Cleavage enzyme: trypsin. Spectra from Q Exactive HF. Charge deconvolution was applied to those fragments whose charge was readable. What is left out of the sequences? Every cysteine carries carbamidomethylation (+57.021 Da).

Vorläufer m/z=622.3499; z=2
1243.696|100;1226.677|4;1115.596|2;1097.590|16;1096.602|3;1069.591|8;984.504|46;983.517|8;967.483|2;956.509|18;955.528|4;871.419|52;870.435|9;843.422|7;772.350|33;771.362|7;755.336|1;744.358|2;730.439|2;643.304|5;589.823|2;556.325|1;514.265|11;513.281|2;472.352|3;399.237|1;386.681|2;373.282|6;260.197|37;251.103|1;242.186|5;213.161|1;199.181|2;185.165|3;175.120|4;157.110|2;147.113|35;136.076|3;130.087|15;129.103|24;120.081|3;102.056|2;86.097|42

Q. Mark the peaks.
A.
147.113 y1 +K
260.197 y2 +L
373.282 y3 +I
472.352 y4 +V
730.439 y6 +EE
399.237 b3 +RLQ[+0.9840]
514.265 b4 +D
643.304 b5 +E
772.350 b6 +E
386.681 b6^2+
871.419 b7 +V
984.504 b8 +I
1097.590 b9 +L
129.103 y1-H2O
130.087 y1-NH3
242.186 y2-H2O
1069.591 y9-H2O
967.483 b8-NH3
744.358 a6
843.422 a7
956.509 a8
1243.696 precursor
185.165 internal VI-CO
213.161 internal VI
86.097 Imm-L/I
102.056 Imm-E

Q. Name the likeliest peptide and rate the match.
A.
#1 RLQ[+0.9840]DEEVILK - highly likely, 90%

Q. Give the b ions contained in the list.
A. b3, b4, b5, b6, b7, b8 and b9.

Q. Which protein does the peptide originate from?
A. Biotin carboxylase (SMACR_09567, A0A8S8ZG96), residues 938 to 947.